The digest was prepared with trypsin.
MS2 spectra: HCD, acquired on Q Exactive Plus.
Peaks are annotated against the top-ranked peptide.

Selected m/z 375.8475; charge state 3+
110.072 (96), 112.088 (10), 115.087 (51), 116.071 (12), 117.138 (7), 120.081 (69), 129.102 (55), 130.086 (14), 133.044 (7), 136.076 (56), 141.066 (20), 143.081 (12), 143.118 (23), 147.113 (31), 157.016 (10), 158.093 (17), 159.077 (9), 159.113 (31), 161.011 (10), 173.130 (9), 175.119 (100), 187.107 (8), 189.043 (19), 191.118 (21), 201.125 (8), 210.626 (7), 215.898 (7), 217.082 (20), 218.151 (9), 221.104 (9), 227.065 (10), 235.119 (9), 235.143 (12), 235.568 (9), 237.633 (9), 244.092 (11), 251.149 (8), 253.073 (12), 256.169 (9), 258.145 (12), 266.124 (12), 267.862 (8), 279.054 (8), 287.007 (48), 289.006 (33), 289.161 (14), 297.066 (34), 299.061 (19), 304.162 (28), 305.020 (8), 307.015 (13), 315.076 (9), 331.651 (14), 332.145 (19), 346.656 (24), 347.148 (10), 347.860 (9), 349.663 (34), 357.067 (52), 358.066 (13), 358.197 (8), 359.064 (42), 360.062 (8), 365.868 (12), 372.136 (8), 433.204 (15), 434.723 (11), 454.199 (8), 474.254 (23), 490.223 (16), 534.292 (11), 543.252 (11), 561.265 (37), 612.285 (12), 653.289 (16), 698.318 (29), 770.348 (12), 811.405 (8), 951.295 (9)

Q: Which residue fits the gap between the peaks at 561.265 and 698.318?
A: Observed 137.053, residue mass 137.059, matched to histidine (H).

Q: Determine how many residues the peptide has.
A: 10 residues in total.

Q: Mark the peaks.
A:
- 175.12: y1
- 304.16: y2
- 433.20: y3
- 561.27: y4
- 698.32: y5
- 349.66: y5++
- 811.41: y6
- 434.72: y7++
- 143.08: b2
- 158.09: y1-NH3
- 543.25: y4-H2O
- 115.09: a2
- 244.09: internal ADG
- 110.07: Imm-H
- 112.09: Imm-R-NH3

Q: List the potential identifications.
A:
1. AADGLHQEER: 0.99